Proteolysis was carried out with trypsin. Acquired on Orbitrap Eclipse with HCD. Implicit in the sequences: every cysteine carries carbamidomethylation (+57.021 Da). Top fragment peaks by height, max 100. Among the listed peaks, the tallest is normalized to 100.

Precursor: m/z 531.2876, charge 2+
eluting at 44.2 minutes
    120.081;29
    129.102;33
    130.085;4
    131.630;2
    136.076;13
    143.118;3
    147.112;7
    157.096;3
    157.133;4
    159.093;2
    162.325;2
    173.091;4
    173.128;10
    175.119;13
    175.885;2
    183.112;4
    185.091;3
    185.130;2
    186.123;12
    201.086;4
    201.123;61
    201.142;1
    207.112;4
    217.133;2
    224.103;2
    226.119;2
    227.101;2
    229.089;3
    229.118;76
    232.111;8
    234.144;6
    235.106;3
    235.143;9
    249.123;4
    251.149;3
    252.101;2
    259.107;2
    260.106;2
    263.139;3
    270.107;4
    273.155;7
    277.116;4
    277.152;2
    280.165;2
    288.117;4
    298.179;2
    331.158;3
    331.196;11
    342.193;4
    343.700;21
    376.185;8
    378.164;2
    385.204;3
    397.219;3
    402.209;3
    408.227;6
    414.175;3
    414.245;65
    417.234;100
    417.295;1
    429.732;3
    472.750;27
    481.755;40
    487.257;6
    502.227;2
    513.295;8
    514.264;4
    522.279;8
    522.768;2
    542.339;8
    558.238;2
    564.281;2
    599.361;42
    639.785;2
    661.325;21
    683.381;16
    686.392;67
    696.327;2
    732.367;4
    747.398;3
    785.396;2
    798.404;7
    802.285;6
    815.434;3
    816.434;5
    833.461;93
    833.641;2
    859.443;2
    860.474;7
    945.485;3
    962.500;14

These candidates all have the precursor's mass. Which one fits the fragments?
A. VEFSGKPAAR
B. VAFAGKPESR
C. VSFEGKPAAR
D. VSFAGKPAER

Answer: A (VEFSGKPAAR). Per candidate, the matched b and y ions number 12 for A, 3 for B, 7 for C and 3 for D.

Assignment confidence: near certain, 99%
Fragment ions: {"F immonium": 120.081, "y1": 175.119, "int. GK": 186.123, "a2": 201.123, "int. FS-28": 207.112, "b2": 229.118, "int. FS": 235.106, "int. EF-28": 249.123, "int. EF-18": 259.107, "int. SGK": 273.155, "int. EF": 277.116, "y7^2": 343.700, "b3": 376.185, "y4-17": 397.219, "y8-18^2": 408.227, "y4": 414.245, "y8^2": 417.234, "y9-18^2": 472.750, "y9^2": 481.755, "b5-18": 502.227, "precursor-18^2": 522.279, "y5": 542.339, "y6": 599.361, "y7": 686.392, "y8": 833.461, "y9-17": 945.485, "y9": 962.500}